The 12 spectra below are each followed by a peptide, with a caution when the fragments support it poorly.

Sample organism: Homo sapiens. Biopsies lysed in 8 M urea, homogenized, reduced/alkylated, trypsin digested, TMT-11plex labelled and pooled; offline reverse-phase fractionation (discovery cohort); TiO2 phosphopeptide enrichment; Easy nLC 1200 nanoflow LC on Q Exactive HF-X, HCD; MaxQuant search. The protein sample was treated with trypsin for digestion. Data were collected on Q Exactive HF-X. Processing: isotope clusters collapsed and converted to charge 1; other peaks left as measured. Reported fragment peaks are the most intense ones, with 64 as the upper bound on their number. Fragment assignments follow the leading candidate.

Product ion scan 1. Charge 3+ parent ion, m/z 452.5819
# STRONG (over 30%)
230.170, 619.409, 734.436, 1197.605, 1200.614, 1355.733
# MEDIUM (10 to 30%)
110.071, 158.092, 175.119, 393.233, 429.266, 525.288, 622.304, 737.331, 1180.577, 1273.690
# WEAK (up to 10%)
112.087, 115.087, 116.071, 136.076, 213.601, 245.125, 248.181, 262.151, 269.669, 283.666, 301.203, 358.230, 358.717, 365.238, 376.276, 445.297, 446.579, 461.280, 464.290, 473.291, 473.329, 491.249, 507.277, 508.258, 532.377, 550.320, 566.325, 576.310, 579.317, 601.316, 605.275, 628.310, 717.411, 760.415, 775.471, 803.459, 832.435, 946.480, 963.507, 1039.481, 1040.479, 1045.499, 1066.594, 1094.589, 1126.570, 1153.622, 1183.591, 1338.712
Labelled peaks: 175.119 is y1 +R; 262.151 is y2 +S; 619.409 is y3 +K(+229.16); 734.436 is y4 +D; 963.507 is y6 +NN(+0.98); 393.233 is b1 +(+229.16)-Y; 507.277 is b2 +N; 622.304 is b3 +N(+0.98); 737.331 is b4 +D; 1094.589 is b5 +K(+229.16); 158.092 is y1-NH3; 245.125 is y2-NH3; 301.203 is y3-H2O++; 717.411 is y4-NH3; 358.717 is y4-H2O++; 832.435 is y5-NH3; 946.480 is y6-NH3; 605.275 is b3-NH3; 365.238 is a1; 1066.594 is a5; 446.579 is prec-H2O+++; 1355.733 is prec; 112.087 is immonium R-NH3; 136.076 is immonium Y; 230.170 is whole tag
Candidate: (+229.16)-YNN(+0.98)DK(+229.16)SR
Estimated confidence: almost certain, 98%

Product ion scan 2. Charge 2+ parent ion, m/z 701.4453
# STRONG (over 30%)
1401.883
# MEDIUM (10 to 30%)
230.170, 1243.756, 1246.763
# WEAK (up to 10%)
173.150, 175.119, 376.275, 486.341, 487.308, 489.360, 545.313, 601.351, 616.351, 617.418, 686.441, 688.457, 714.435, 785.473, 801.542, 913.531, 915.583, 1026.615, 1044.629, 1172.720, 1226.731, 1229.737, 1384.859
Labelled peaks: 376.275 is y1 +K(+229.16); 489.360 is y2 +L; 617.418 is y3 +Q; 688.457 is y4 +A; 801.542 is y5 +I; 915.583 is y6 +N; 1044.629 is y7 +E; 487.308 is b2 +K(+229.16)E; 601.351 is b3 +N; 714.435 is b4 +I; 785.473 is b5 +A; 913.531 is b6 +Q; 1026.615 is b7 +L; 686.441 is a4; 1401.883 is prec; 230.170 is whole tag
Candidate: K(+229.16)ENIAQLK(+229.16)
Estimated confidence: highly likely, 85%
Other candidates: (+229.16)-KENIAQLK(+229.16) - less likely, 15%

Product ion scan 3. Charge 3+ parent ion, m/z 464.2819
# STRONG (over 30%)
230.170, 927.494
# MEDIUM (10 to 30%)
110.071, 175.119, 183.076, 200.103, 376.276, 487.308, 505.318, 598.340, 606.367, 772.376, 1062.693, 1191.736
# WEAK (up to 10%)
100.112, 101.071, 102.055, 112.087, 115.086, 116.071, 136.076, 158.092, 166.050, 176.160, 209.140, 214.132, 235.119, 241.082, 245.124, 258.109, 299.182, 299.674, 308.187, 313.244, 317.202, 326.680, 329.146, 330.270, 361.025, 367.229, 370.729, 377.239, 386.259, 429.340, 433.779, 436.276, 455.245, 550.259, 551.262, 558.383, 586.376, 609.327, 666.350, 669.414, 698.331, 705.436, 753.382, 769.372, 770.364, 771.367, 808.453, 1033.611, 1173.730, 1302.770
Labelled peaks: 376.276 is y1 +K(+229.16); 505.318 is y2 +E; 606.367 is y3 +T; 705.436 is y4 +V; 1062.693 is y5 +K(+229.16); 1191.736 is y6 +E; 200.103 is b2 +AQ; 329.146 is b3 +E; 487.308 is y2-H2O; 1173.730 is y6-H2O; 1302.770 is y7-NH3; 183.076 is b2-NH3; 558.383 is int. K(+229.16)VT; 586.376 is int. EK(+229.16)V; 101.071 is immonium Q; 102.055 is immonium E; 230.170 is whole tag
Candidate: AQEK(+229.16)VTEK(+229.16)
Estimated confidence: almost certain, 99%

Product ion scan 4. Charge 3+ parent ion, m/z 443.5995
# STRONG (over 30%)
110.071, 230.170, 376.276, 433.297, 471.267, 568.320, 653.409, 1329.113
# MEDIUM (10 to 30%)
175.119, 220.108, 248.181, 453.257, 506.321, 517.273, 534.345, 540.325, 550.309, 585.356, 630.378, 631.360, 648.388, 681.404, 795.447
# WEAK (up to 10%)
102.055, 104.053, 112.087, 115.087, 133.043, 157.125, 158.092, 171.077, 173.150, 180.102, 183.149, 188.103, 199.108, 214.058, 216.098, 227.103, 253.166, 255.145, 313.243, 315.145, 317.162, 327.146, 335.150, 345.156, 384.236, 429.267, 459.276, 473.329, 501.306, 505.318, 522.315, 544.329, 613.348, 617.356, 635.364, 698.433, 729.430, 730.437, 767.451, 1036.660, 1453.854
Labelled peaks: 376.276 is y1 +K(+229.16); 433.297 is y2 +G; 534.345 is y3 +T; 648.388 is y4 +N; 384.236 is b4; 471.267 is b5 +S; 568.320 is b6 +P; 681.404 is b7 +L; 795.447 is b8 +N; 630.378 is y4-H2O; 631.360 is y4-NH3; 253.166 is b2-NH3; 453.257 is b5-H2O; 550.309 is b6-H2O; 540.325 is a6; 653.409 is a7; 767.451 is a8; 188.103 is int. NT-CO; 216.098 is int. NT; 112.087 is immonium R-NH3; 230.170 is whole tag
Candidate: LRGGSPLNTGK(+229.16)
Estimated confidence: almost certain, 99%

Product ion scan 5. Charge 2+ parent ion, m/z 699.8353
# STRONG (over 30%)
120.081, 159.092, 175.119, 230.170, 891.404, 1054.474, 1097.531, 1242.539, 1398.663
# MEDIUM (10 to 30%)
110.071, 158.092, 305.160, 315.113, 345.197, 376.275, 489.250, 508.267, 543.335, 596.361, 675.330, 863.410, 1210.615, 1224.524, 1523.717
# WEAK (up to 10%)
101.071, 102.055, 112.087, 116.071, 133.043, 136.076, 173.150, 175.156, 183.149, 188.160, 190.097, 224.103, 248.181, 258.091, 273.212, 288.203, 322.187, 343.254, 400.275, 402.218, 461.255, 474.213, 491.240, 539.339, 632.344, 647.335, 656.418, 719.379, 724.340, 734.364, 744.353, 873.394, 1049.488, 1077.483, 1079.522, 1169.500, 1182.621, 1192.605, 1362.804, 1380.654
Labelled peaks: 175.119 is y1 +R; 322.187 is y2 +F; 508.267 is y3 +W; 724.340 is y5 +SE; 1054.474 is y8 +GSW; 345.197 is b1 +(+229.16)-D; 402.218 is b2 +G; 489.250 is b3 +S; 675.330 is b4 +W; 891.404 is b6 +SE; 1077.483 is b7 +W; 158.092 is y1-NH3; 305.160 is y2-NH3; 491.240 is y3-NH3; 744.353 is b5-H2O; 873.394 is b6-H2O; 461.255 is a3; 647.335 is a4; 863.410 is a6; 1049.488 is a7; 1398.663 is prec; 102.055 is immonium E; 112.087 is immonium R-NH3; 120.081 is immonium F; 159.092 is immonium W; 230.170 is whole tag
Candidate: (+229.16)-DGSWSEWFR
Estimated confidence: almost certain, 99%

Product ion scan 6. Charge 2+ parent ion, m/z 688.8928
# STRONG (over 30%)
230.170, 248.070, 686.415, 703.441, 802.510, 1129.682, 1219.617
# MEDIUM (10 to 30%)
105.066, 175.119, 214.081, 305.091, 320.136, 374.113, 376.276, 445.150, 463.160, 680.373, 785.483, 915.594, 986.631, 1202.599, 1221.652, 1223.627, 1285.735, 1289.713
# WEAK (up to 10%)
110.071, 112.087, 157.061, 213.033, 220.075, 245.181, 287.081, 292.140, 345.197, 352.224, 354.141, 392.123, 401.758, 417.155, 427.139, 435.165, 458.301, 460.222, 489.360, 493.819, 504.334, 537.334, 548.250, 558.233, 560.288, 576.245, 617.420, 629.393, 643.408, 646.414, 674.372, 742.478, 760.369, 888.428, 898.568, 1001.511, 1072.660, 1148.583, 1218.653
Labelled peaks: 376.276 is y1 +K(+229.16); 489.360 is y2 +I; 617.420 is y3 +Q; 345.197 is b1 +(+229.16)-D; 560.288 is b3 +NT; 760.369 is b5 +AQ(+0.98); 888.428 is b6 +Q; 1001.511 is b7 +I; 680.373 is prec-NH3++; 230.170 is whole tag
Candidate: (+229.16)-DNTAQ(+0.98)QIK(+229.16)
Estimated confidence: less likely, 35%
Other candidates: (+229.16)-DN(+0.98)TAQQIK(+229.16) - less likely, 25%

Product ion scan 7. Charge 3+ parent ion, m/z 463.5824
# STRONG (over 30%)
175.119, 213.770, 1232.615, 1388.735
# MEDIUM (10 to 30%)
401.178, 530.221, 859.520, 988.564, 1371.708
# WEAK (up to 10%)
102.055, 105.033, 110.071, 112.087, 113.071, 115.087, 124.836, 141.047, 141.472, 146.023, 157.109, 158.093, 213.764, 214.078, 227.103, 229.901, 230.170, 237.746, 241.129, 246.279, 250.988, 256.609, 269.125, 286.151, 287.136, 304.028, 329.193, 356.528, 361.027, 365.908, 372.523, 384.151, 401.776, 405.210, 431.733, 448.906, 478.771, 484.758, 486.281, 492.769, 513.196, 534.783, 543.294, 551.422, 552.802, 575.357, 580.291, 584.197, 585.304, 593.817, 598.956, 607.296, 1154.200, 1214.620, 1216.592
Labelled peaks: 175.119 is y1 +R; 405.210 is y3 +TE; 859.520 is y5 +PK(+229.16); 988.564 is y6 +E; 286.151 is b2 +RE; 401.178 is b3 +D; 530.221 is b4 +E; 492.769 is b6++ +PK(+229.16); 543.294 is b7++ +T; 1214.620 is b8 +E; 157.109 is y1-H2O; 158.093 is y1-NH3; 287.136 is y2-NH3; 269.125 is b2-NH3; 384.151 is b3-NH3; 513.196 is b4-NH3; 256.609 is b4-H2O++; 534.783 is b7-NH3++; 1388.735 is prec; 227.103 is int. EP; 102.055 is immonium E; 112.087 is immonium R-NH3; 230.170 is whole tag
Candidate: REDEPK(+229.16)TER
Estimated confidence: almost certain, 99%

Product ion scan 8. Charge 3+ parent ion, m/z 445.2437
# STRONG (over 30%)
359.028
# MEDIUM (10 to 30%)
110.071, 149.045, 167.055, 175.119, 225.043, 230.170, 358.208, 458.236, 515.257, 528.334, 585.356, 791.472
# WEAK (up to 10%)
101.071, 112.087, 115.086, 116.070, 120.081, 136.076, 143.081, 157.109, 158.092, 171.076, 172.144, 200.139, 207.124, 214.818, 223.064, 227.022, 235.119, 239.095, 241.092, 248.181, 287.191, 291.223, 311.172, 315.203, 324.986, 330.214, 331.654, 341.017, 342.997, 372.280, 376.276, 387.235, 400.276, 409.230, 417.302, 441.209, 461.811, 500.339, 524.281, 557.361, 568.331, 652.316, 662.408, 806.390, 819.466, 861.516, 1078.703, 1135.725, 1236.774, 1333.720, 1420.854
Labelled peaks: 175.119 is y1 +R; 458.236 is y4 +P(+15.99)P(+15.99)G; 515.257 is y5 +G; 652.316 is y6 +H; 806.390 is y8 +GP; 287.191 is b1 +(+229.16)-G; 400.276 is b2 +L; 528.334 is b3 +Q; 585.356 is b4 +G; 819.466 is b6 +PH; 157.109 is y1-H2O; 158.092 is y1-NH3; 441.209 is y4-NH3; 568.331 is b4-NH3; 372.280 is a2; 500.339 is a3; 557.361 is a4; 791.472 is a6; 1333.720 is prec; 101.071 is immonium Q; 110.071 is immonium H; 112.087 is immonium R-NH3; 230.170 is whole tag
Candidate: (+229.16)-GLQGPHGP(+15.99)P(+15.99)GR
Estimated confidence: more likely than not, 75%

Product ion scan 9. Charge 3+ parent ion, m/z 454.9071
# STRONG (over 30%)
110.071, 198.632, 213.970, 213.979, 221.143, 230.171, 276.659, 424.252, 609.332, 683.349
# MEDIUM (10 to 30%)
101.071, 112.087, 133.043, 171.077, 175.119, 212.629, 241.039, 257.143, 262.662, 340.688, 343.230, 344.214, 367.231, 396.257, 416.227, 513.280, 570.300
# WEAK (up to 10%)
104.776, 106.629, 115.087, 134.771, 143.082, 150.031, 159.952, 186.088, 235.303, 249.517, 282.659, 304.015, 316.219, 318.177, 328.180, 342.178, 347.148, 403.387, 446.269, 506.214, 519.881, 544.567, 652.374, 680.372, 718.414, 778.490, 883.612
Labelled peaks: 175.119 is y1 +R; 416.227 is y4 +P(+15.99)GA; 513.280 is y5 +P; 257.143 is y5++; 570.300 is y6 +G; 683.349 is y7 +P(+15.99); 342.178 is y7++; 424.252 is b2 +(+229.16)-GH; 212.629 is b2++; 276.659 is b3++ +Q; 609.332 is b4 +G; 680.372 is b5 +A; 340.688 is b5++; 396.257 is a2; 652.374 is a5; 143.082 is int. P(+15.99)G-CO; 171.077 is int. P(+15.99)G; 186.088 is int. QG; 101.071 is immonium Q; 110.071 is immonium H; 112.087 is immonium R-NH3; 230.171 is whole tag
Candidate: (+229.16)-GHQGAP(+15.99)GPP(+15.99)GAR
Estimated confidence: more likely than not, 75%

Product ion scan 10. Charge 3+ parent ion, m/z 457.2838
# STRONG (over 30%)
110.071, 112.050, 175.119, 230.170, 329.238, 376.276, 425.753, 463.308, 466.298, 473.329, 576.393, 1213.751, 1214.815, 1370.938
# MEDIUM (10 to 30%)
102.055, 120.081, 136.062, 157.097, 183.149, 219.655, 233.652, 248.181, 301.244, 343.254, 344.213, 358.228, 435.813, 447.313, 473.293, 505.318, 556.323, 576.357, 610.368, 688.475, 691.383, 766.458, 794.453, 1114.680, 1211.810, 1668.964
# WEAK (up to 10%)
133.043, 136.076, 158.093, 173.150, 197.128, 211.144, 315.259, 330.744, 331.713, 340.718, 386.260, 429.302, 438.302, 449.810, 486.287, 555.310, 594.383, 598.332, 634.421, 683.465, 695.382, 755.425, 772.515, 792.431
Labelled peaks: 376.276 is y1 +K(+229.16); 463.308 is y2 +S; 576.393 is y3 +L; 772.515 is y5 +PV; 1114.680 is y8 +GRE; 1213.751 is y9 +V; 157.097 is b2 +GV; 598.332 is b6; 695.382 is b7 +P; 794.453 is b8 +V; 766.458 is a8; 102.055 is immonium E; 230.170 is whole tag
Candidate: GVVGREPVLSK(+229.16)
Estimated confidence: almost certain, 99%

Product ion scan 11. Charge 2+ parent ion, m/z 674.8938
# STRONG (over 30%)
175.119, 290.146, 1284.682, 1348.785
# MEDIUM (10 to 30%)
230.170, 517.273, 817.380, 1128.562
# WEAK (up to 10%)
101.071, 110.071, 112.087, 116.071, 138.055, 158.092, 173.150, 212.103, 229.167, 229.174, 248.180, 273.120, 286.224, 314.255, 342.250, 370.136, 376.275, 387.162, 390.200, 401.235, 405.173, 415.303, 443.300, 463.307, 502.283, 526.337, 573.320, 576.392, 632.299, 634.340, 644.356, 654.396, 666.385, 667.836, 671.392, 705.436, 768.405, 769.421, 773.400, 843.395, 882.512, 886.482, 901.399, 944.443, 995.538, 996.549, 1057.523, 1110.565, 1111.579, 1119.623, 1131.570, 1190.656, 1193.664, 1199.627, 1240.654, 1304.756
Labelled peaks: 376.275 is y1 +K(+229.16); 463.307 is y2 +S; 576.392 is y3 +L; 705.436 is y4 +Q(+0.98); 401.235 is b2 +(+229.16)-GN; 502.283 is b3 +T; 573.320 is b4 +A; 644.356 is b5 +A; 773.400 is b6 +Q(+0.98); 886.482 is b7 +L; 666.385 is prec-NH3++; 1348.785 is prec; 230.170 is whole tag
Candidate: (+229.16)-GNTAAQ(+0.98)LSK(+229.16)
Estimated confidence: highly likely, 85%

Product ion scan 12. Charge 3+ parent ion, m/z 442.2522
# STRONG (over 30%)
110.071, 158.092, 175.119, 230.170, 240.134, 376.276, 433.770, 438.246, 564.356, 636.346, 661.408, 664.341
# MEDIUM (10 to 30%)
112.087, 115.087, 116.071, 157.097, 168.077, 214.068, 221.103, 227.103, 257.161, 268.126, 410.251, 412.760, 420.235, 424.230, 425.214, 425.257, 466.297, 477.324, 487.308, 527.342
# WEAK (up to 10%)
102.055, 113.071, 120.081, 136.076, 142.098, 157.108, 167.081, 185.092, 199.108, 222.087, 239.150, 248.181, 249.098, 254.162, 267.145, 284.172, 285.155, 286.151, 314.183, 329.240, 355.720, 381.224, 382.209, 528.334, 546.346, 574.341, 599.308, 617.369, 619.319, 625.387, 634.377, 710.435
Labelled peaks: 376.276 is y1 +K(+229.16); 477.324 is y2 +T; 564.356 is y3 +S; 661.408 is y4 +P; 254.162 is b2 +RP; 438.246 is b4 +PS; 664.341 is b6 +PE; 546.346 is y3-H2O; 420.235 is b4-H2O; 410.251 is a4; 636.346 is a6; 102.055 is immonium E; 112.087 is immonium R-NH3; 230.170 is whole tag
Candidate: RPPSPEPSTK(+229.16)
Estimated confidence: almost certain, 99%